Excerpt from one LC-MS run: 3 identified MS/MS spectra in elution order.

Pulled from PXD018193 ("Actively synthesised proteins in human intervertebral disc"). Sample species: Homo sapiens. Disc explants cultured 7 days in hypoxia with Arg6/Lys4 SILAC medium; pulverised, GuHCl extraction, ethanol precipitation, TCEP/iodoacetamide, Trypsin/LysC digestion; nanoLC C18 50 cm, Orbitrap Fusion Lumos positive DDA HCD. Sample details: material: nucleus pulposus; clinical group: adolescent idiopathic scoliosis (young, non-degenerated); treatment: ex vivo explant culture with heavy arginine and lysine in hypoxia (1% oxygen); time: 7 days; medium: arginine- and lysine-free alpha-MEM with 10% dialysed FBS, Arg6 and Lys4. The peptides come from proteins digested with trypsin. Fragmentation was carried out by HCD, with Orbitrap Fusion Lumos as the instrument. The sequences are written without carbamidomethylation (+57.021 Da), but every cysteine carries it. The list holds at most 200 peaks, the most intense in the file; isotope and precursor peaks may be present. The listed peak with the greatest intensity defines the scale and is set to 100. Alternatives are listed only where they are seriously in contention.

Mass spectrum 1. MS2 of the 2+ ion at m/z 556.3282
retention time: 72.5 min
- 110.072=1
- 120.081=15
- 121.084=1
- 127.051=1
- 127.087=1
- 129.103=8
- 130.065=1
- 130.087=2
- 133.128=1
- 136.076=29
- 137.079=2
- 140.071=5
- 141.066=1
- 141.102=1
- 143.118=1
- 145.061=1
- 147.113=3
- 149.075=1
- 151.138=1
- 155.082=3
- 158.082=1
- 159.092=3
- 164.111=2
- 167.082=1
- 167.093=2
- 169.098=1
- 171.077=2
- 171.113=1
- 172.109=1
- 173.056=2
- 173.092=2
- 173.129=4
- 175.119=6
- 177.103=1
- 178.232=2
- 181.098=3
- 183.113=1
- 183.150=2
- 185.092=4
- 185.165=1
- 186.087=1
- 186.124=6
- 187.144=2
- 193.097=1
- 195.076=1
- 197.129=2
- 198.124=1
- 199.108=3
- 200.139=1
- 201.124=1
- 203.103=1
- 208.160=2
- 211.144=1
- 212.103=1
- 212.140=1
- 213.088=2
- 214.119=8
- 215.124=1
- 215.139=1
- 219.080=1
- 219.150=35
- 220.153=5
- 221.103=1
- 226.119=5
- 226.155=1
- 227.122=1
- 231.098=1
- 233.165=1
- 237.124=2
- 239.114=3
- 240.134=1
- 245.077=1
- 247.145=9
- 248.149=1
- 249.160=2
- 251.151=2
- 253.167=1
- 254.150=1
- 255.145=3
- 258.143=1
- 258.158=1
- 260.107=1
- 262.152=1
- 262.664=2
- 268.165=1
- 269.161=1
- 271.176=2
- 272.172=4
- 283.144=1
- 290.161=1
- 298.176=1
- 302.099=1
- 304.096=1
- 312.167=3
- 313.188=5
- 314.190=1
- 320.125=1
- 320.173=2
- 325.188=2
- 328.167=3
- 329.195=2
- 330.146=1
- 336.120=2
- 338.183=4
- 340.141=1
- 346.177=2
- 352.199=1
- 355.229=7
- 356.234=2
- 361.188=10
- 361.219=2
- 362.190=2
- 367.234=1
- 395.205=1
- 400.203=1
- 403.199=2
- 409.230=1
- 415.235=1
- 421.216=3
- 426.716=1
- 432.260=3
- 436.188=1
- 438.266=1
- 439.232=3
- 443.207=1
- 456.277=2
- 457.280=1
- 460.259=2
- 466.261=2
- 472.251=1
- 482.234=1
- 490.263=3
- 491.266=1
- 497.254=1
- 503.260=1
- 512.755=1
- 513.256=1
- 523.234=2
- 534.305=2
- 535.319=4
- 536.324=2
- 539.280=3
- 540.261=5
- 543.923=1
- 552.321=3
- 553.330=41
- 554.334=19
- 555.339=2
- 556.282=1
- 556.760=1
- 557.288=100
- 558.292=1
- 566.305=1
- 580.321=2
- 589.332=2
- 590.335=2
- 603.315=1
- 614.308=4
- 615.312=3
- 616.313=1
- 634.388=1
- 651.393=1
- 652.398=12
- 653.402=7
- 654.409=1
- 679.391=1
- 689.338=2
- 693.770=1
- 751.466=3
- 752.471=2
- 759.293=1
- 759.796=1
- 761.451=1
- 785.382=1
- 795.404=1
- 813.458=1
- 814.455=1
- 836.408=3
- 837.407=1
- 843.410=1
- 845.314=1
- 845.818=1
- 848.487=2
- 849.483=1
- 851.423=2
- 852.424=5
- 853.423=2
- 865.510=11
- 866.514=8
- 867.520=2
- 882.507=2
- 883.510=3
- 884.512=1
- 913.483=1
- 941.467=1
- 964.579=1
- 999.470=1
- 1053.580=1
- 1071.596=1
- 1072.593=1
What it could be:
1. FVNVVPTFGK(+4.03) (prob. 0.99)
Chemical formula: C54H78[2H]4N12O13
Mass error: +3.9 ppm
Bonds covered: 9 of 9
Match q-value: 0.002
Precursor neutral mass: 1110.642 Da
Stretches of unproven order: none
What each peak is: 120.081: F immonium | 121.084: F immonium isotope | 133.128: y1-H2O | 151.138: y1 | 208.160: y2 | 219.150: a2 | 220.153: a2 isotope | 247.145: b2 | 248.149: b2 isotope | 268.165: y5-H2O++ | 298.176: internal-VPT | 313.188: internal-VNV | 314.190: internal-VNV isotope | 328.167: internal-PTF-H2O | 346.177: internal-PTF | 355.229: y3 | 356.234: y3 isotope | 361.188: b3 | 362.190: b3 isotope | 367.234: y7-H2O++ | 403.199: internal-PTFG | 432.260: a4 | 438.266: y4-H2O | 456.277: y4 | 457.280: y4 isotope | 460.259: b4 | 535.319: y5-H2O | 536.324: y5-H2O isotope | 553.330: y5 | 554.334: y5 isotope | 555.339: y5 2nd isotope | 634.388: y6-H2O | 652.398: y6 | 653.402: y6 isotope | 654.409: y6 2nd isotope | 751.466: y7 | 752.471: y7 isotope | 848.487: y8-NH3 | 865.510: y8 | 866.514: y8 isotope | 867.520: y8 2nd isotope | 964.579: y9

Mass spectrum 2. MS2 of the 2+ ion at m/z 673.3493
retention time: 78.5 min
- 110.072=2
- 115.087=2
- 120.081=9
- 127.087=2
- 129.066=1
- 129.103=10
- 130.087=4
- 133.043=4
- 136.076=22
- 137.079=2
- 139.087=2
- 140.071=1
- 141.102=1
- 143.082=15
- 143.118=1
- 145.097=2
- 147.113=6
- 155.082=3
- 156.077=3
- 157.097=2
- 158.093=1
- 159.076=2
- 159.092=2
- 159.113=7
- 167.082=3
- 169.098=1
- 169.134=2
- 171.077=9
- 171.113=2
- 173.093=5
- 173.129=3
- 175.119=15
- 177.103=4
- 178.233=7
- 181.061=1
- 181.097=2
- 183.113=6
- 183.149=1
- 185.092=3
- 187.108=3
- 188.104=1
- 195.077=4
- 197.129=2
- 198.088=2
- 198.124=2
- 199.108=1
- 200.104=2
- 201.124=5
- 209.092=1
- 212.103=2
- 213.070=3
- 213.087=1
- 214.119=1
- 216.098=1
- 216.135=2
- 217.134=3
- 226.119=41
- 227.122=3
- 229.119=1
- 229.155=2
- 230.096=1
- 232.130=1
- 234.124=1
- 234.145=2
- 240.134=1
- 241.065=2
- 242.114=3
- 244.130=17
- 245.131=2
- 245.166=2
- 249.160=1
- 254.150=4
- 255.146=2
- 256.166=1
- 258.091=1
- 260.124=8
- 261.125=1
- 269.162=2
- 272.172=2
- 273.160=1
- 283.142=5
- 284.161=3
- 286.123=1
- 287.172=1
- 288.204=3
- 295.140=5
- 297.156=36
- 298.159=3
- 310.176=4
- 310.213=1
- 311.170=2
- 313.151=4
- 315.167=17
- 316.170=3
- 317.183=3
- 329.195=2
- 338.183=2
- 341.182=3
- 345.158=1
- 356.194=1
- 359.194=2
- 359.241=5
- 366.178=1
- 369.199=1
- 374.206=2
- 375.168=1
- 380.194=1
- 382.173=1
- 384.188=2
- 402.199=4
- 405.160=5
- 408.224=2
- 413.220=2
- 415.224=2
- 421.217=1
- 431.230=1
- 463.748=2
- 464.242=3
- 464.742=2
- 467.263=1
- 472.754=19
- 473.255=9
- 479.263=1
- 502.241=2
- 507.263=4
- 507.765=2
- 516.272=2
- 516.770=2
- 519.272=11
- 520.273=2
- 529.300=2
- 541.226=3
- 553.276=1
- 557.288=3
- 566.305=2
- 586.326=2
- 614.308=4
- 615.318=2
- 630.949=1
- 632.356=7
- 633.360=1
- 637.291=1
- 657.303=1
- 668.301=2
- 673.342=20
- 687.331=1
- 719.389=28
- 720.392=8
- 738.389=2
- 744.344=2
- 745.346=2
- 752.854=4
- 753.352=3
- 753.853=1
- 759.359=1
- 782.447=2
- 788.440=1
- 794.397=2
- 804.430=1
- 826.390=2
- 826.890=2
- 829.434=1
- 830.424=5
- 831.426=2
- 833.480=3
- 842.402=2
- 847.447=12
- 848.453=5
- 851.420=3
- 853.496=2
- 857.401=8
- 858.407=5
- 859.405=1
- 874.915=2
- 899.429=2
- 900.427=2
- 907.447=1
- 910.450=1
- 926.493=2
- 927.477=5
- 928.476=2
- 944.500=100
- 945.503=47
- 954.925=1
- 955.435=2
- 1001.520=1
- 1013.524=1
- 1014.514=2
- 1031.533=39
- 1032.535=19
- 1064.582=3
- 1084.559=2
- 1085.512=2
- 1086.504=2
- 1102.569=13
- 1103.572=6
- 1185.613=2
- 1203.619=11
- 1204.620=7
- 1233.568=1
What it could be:
1. (+43.01)-VTASPQSLCALR (prob. 0.85)
Chemical formula: C55H96N18O19S
Mass error: +1.5 ppm
Bonds covered: 11 of 11
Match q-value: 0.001
Precursor neutral mass: 1344.684 Da
Stretches of unproven order: none
What each peak is: 115.087: a1 | 133.043: C(cam) immonium | 143.082: b1 | 145.097: internal-TA-CO | 155.082: internal-TA-H2O | 157.097: internal-SP-CO | 158.093: y1-NH3 | 159.076: internal-AS | 167.082: internal-SP-H2O | 173.093: internal-TA | 173.129: internal-SL-CO | 175.119: y1 | 183.113: internal-SL-H2O | 185.092: internal-SP | 188.104: internal-QS-CO | 198.088: internal-QS-H2O | 201.124: internal-SL | 216.098: internal-QS | 216.135: a2 | 226.119: b2-H2O | 227.122: b2-H2O isotope | 242.114: internal-TAS-H2O | 244.130: b2 | 245.131: b2 isotope | 260.124: internal-TAS | 261.125: internal-TAS isotope | 287.172: a3 | 288.204: y2 | 295.140: internal-SPQ-H2O | 297.156: b3-H2O | 298.159: b3-H2O isotope | 313.151: internal-SPQ | 315.167: b3 | 316.170: b3 isotope | 345.158: internal-LCA | 359.241: y3 | 374.206: a4 | 384.188: b4-H2O | 402.199: b4 | 415.224: y7-H2O++ | 463.748: y8-H2O++ | 464.242: y8-NH3++ | 464.742: y8-NH3++ isotope | 472.754: y8++ | 473.255: y8++ isotope | 502.241: y4-NH3 | 507.263: y9-H2O++ | 507.765: y9-H2O++ isotope | 516.272: y9++ | 516.770: y9++ isotope | 519.272: y4 | 520.273: y4 isotope | 632.356: y5 | 633.360: y5 isotope | 657.303: internal-PQSLCA | 719.389: y6 | 720.392: y6 isotope | 829.434: y7-H2O | 830.424: y7-NH3 | 831.426: y7-NH3 isotope | 847.447: y7 | 848.453: y7 isotope | 926.493: y8-H2O | 927.477: y8-NH3 | 928.476: y8-NH3 isotope | 944.500: y8 | 945.503: y8 isotope | 1013.524: y9-H2O | 1014.514: y9-NH3 | 1031.533: y9 | 1032.535: y9 isotope | 1084.559: y10-H2O | 1102.569: y10 | 1103.572: y10 isotope | 1185.613: y11-H2O | 1203.619: y11 | 1204.620: y11 isotope

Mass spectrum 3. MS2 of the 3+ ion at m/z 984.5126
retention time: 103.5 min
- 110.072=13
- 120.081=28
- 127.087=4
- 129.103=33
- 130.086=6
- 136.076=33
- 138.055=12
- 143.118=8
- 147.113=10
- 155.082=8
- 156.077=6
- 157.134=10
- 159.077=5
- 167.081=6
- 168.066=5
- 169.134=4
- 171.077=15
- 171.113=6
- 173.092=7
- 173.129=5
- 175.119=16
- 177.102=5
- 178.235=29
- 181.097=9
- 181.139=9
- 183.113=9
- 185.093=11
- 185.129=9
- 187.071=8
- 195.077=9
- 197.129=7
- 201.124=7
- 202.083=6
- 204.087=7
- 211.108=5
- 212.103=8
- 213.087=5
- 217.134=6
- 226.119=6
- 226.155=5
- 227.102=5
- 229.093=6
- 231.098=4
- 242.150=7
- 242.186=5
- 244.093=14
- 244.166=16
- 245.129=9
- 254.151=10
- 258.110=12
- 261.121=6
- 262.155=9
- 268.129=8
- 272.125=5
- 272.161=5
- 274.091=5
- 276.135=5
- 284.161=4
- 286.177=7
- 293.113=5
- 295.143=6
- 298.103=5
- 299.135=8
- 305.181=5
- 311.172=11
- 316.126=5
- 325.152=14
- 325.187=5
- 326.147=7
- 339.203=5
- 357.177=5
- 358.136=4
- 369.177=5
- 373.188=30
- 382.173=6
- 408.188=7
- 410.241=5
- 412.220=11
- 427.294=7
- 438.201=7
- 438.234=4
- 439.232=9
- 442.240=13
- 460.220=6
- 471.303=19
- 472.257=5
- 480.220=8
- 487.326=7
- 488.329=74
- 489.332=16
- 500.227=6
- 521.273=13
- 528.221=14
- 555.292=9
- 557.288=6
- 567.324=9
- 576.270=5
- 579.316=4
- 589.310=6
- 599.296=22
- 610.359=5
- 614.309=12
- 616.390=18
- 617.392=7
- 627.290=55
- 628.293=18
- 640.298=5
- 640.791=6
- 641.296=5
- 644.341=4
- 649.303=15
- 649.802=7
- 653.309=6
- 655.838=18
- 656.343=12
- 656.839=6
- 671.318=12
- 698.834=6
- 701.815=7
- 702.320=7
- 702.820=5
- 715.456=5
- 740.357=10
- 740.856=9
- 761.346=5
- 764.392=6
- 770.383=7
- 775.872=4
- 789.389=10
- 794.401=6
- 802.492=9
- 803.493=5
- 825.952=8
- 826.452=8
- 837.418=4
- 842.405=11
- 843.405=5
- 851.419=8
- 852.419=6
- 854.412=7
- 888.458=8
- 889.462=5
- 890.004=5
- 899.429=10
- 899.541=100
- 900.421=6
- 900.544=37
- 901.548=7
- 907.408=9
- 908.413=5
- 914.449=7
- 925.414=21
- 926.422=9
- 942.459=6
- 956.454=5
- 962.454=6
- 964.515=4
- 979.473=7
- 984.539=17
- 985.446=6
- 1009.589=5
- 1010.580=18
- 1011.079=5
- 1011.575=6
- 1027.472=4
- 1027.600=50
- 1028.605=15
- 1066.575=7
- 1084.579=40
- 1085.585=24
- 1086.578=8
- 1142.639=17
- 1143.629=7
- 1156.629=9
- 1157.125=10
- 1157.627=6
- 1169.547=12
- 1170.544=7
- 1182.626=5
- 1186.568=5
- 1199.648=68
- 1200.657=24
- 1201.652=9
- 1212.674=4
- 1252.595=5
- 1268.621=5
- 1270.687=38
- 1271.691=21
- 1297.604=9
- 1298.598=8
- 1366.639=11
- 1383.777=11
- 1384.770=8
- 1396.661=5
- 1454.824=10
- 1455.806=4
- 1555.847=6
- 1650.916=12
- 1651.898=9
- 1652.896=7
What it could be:
1. FGGEHVPNSPFQVTALAGDQPSVQPPLR(+6.02) (prob. 0.99)
Chemical formula: C126[13C]6H201N37O40
Mass error: +4.3 ppm
Bonds covered: 17 of 27
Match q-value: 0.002
Precursor neutral mass: 2950.516 Da
Stretches of unproven order: F1-H5, P7-S9, P10-F11, T14-A15, P25-L27
What each peak is: 110.072: H immonium | 120.081: F immonium | 155.082: internal-TA-H2O | 157.134: internal-AL-CO | 159.077: internal-GE-CO | 167.081: internal-SP-H2O | 169.134: internal-VP-CO | 173.092: internal-TA | 173.129: internal-VT-CO | 177.102: a2 | 181.139: y1 | 183.113: internal-VT-H2O | 185.093: internal-SP | 185.129: internal-AL | 187.071: internal-GE | 197.129: internal-VP | 201.124: internal-VT | 202.083: internal-NS | 212.103: internal-PN | 217.134: internal-PF-CO | 226.119: internal-QP | 242.150: internal-LAG | 244.093: internal-DQ | 245.129: internal-PF | 254.151: internal-VTA-H2O | 272.161: internal-VTA | 276.135: internal-FQ | 284.161: internal-PSV | 286.177: internal-TAL | 299.135: internal-PNS | 311.172: internal-VPN | 325.187: internal-VQP | 357.177: internal-LAGD | 373.188: internal-PFQ | 412.220: internal-QPSV | 460.220: internal-SPFQ | 471.303: y4-NH3 | 472.257: internal-PFQV | 488.329: y4 | 489.332: y4 isotope | 500.227: a5 | 528.221: b5 | 576.270: b11-H2O++ | 599.296: a6 | 616.390: y5 | 617.392: y5 isotope | 627.290: b6 | 628.293: b6 isotope | 640.298: b12-H2O++ | 640.791: b12-NH3++ | 641.296: b12-NH3++ isotope | 644.341: internal-PFQVTA | 649.303: b12++ | 649.802: b12++ isotope | 671.318: internal-PNSPFQ | 698.834: b13++ | 715.456: y6 | 740.357: b14-H2O++ | 740.856: b14-H2O++ isotope | 775.872: b15-H2O++ | 802.492: y7 | 803.493: y7 isotope | 899.541: y8 | 900.544: y8 isotope | 901.548: y8 2nd isotope | 907.408: b9-H2O | 908.413: b9-H2O isotope | 925.414: b9 | 926.422: b9 isotope | 1009.589: y9-H2O | 1010.580: y9-NH3 | 1027.600: y9 | 1028.605: y9 isotope | 1142.639: y10 | 1169.547: b11 | 1170.544: b11 isotope | 1182.626: y11-NH3 | 1199.648: y11 | 1200.657: y11 isotope | 1201.652: y11 2nd isotope | 1270.687: y12 | 1271.691: y12 isotope | 1297.604: b12 | 1298.598: b12 isotope | 1383.777: y13 | 1384.770: y13 isotope | 1396.661: b13 | 1555.847: y15